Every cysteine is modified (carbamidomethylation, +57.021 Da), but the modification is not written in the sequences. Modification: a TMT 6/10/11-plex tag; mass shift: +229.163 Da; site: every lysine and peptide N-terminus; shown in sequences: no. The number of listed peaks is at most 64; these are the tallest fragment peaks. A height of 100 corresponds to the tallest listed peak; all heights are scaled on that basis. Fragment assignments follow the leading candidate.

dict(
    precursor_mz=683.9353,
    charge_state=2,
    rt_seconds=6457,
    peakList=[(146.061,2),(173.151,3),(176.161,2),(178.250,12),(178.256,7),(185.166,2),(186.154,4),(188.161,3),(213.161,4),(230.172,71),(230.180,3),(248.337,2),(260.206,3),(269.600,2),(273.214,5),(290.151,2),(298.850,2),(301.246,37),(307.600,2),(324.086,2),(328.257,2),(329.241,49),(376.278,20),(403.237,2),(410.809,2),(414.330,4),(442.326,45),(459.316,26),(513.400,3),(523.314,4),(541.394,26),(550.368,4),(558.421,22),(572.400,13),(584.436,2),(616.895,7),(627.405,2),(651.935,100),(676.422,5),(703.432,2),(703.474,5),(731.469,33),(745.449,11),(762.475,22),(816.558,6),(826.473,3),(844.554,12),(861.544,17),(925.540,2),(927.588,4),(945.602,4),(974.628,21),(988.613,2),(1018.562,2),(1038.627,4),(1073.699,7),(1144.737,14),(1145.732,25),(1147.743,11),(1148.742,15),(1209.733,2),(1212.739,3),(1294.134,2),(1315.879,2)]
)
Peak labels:
230.172	whole tag
301.246	a1
329.241	b1
376.278	y1
403.237	internal LVW[Trp->Kynurenin]
414.330	a2
442.326	b2
459.316	y2-CH4SO
513.400	a3
523.314	y2
541.394	b3
572.400	y3-CH4SO
651.935	precursor-CH4SO++
703.474	a4
731.469	b4
762.475	y4-CH4SO
816.558	a5
826.473	y4
844.554	b5
861.544	y5-CH4SO
925.540	y5
927.588	b6-CH4SO
974.628	y6-CH4SO
1038.627	y6
Sequence: VLVW[Trp->Kynurenin]LM[Oxidation]K
Estimated confidence: fairly high
Mods: oxidation to kynurenine on W4 and oxidation on M6 | Calculated mass: 1365.8460 Da | Mass error: +7.4 ppm | Bond coverage: 6 of 6 | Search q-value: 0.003 | From protein: HAD superfamily (Subfamily IIIA) phosphatase, TIGR01668 (Dhaf_3538, B8FQ95) | Protein positions: 157-163 | Organism: Desulfitobacterium hafniense | Order taken from the database: none

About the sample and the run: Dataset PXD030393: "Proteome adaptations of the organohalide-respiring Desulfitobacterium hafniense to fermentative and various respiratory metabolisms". The analysed material came from Desulfitobacterium hafniense DCB-2. Enzymatic digestion was performed using trypsin. MS instrument: Orbitrap Fusion Lumos | fragmentation: HCD.